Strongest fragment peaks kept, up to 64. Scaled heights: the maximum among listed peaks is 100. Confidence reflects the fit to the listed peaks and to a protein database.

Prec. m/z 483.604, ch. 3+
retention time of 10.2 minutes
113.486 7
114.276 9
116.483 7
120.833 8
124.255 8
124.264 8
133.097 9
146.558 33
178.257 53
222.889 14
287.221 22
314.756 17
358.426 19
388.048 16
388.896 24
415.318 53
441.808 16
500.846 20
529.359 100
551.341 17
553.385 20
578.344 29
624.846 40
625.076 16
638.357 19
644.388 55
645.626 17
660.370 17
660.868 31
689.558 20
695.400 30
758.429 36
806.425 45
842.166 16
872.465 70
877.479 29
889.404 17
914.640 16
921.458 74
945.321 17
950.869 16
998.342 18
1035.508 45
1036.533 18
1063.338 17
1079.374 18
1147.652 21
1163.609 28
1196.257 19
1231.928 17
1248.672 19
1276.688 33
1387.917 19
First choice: RLKNDNNKFTAK (prob. 99%)
Monoisotopic mass: 1447.7896 Da
Intensity explained: 50%
Bond coverage: 10 of 11
Organism: Homo sapiens
Measured neutral mass: 1447.790 Da
Peak identities: 578.344 (z5); 806.425 (z7); 921.458 (z8); 1035.508 (z9); 1163.609 (z10); 1276.688 (z11); 287.221 (c2); 415.318 (c3); 529.359 (c4); 644.388 (c5); 758.429 (c6); 872.465 (c7); 1147.652 (c9); 1248.672 (c10); 624.846 (c10 2+); 660.370 (c11 2+)

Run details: Material from Homo sapiens was analysed. Experimental condition: clinical group: acute myeloid leukemia; extract: HLA-bound peptides (immunoprecipitation). Note that the peptides were measured with no protease digestion. Peptides were fragmented with EThcD.